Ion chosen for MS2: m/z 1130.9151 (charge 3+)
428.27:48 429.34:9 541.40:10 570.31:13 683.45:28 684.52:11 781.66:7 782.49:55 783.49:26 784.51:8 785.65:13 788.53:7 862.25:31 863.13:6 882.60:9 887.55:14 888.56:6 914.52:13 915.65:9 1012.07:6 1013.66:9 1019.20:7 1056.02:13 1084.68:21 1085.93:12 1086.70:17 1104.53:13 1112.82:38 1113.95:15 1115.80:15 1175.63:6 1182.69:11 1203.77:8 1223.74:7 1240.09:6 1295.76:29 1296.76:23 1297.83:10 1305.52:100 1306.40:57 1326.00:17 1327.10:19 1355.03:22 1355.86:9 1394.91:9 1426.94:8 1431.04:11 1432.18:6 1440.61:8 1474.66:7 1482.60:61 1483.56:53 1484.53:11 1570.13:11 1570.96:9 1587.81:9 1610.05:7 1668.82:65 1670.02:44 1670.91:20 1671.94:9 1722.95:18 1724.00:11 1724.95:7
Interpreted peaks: 428.27 = y4; 541.40 = y5; 914.52 = y8; 1013.66 = y9; 1722.95 = y17; 862.25 = y17++; 1019.20 = y21++; 1305.52 = y27++; 1355.03 = y28++; 570.31 = b5; 683.45 = b6; 782.49 = b7; 1223.74 = b12; 1668.82 = b17; 1482.60 = b30++; 1394.91 = y13-H2O; 785.65 = y7 or b16++; 1084.68 = y10 or y22++; 429.34 = y4 13C; 684.52 = b6 13C; 783.49 = b7 13C; 915.65 = y8 13C; 1670.02 = b17 13C; 1724.00 = y17 13C
Putative peptide: (cam)-IQDVGLVPMGGVMSGAVPAAAAQEAVEEDIPIAK (toss-up)
Observed mass: 3389.723 Da

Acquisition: Species in the dataset: Homo sapiens and Mus musculus. Experimental condition: method: CID, ion trap MS/MS peak list (MaxQuant). The peptides come from proteins digested with trypsin. Fragment m/z values are accurate only to about 0.5.